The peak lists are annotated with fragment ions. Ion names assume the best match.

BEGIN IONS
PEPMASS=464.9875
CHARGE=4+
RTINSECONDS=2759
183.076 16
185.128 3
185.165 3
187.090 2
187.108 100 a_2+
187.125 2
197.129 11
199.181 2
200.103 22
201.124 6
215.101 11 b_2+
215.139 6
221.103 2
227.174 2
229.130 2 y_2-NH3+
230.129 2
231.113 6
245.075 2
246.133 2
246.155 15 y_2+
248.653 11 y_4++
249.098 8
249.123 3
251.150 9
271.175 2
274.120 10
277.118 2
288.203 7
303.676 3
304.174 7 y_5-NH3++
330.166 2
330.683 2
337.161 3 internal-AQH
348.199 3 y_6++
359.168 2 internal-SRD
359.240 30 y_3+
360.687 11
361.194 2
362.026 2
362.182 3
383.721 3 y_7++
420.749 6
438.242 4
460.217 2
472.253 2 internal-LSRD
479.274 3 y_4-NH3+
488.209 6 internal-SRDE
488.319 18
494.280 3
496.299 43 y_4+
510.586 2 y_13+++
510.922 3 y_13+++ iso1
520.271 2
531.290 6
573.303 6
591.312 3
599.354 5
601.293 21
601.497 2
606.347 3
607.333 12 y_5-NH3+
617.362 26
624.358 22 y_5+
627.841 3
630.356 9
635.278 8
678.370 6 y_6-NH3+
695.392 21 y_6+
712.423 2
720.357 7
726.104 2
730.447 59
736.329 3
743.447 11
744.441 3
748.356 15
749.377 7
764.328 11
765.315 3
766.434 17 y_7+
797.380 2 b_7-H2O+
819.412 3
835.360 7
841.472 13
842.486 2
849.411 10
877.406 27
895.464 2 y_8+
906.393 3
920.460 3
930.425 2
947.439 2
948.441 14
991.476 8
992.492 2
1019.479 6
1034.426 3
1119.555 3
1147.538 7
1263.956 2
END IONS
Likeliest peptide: DVLSRDEFEAAQHLAR
Confidence in the match: 99%
Intensity explained: 39%; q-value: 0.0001; Order not fixed by the main ion series: D1-V2, S4-F8, A15-R16

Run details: The specimen is from Leishmania mexicana MHOM/GT/2001/U1103. Recorded for this sample: strain: MHOM/GT/2001/U1103 Cas9 T7; material: flagellar skeletons (axonemes) of promastigotes; genotype: parental (Cas9 T7); extract: detergent- and salt-insoluble flagellar skeleton fraction. The digesting enzyme was trypsin. Spectra were recorded on Q Exactive using HCD fragmentation.